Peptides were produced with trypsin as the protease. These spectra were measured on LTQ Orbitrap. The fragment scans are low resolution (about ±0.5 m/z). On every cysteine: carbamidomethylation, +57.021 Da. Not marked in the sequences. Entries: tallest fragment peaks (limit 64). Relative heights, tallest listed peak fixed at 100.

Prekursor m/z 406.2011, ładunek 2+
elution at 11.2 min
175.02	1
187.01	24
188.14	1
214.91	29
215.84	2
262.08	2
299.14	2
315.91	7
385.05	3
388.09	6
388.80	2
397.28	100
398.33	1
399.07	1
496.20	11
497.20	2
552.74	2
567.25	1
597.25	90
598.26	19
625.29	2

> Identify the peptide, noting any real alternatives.
DVTSFSR
P(correct): 0.95

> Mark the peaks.
175.02 y1, 187.01 a2, 214.91 b2, 262.08 y2, 315.91 b3, 385.05 b4-H2O, 397.28 prec-H2O^2, 496.20 y4, 497.20 y4 M+1, 597.25 y5, 598.26 y5 M+1

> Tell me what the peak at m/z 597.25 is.
m/z 597.25, ion y5, the last 5 residues (TSFSR), charge 1+.

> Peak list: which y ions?
y1, y2, y4 and y5.